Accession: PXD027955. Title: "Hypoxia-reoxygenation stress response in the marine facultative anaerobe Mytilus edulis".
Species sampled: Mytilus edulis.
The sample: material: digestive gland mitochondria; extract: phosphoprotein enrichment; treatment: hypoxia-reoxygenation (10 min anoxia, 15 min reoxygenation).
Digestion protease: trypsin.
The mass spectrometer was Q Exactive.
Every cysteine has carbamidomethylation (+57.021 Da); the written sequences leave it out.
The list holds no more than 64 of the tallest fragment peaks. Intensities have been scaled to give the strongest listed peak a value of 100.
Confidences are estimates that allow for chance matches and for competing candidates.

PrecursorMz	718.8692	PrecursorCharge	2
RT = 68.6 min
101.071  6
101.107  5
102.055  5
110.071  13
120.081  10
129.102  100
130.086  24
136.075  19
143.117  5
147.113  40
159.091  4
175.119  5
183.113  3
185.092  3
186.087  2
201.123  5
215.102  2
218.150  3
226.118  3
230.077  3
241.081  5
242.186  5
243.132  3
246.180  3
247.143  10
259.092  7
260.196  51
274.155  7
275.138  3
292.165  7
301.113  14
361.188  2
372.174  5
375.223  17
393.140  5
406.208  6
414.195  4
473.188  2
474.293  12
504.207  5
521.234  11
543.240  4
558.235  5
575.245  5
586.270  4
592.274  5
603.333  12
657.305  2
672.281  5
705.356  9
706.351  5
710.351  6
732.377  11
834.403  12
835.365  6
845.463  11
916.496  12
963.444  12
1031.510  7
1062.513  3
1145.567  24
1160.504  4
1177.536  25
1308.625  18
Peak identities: 147.113: y(1) +K, 260.196: y(2) +L, 375.223: y(3) +D, 474.293: y(4) +V, 603.333: y(5) +E, 732.377: y(6) +E, 845.463: y(7) +L, 916.496: y(8) +A, 1145.567: y(10) +ND, 1308.625: y(11) +Y, 292.165: b(2) +KY, 406.208: b(3) +N, 521.234: b(4) +D, 592.274: b(5) +A, 705.356: b(6) +L, 834.403: b(7) +E, 963.444: b(8) +E, 1062.513: b(9) +V, 1177.536: b(10) +D, 129.102: y(1)-H2O, 130.086: y(1)-NH3, 242.186: y(2)-H2O, 274.155: b(2)-H2O, 275.138: b(2)-NH3, 504.207: b(4)-NH3, 575.245: b(5)-NH3, 1160.504: b(10)-NH3, 101.107: a(1), 710.351: precursor-NH3++, 215.102: int. VD, 230.077: int. ND, 241.081: int. EE-H2O, 243.132: int. LE, 259.092: int. EE, 301.113: int. NDA, 372.174: int. LEE, 393.140: int. YND, 414.195: int. NDAL, 473.188: int. EEVD, 102.055: imm(E), 136.075: imm(Y)
Candidates: {"KYNDALEEVDLK": "99%"}
Modifications: none; Chemical formula: C63H101N15O23; Calculated monoisotopic mass: 1435.7195 Da; Backbone bonds with an ion: 11 of 11; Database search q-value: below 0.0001; Protein: Endoplasmic reticulum transmembrane protein (MEDL_29477, A0A8S3S1G2); Location: 53-64; Measured neutral mass: 1435.724 Da; Order not shown by the fragments: none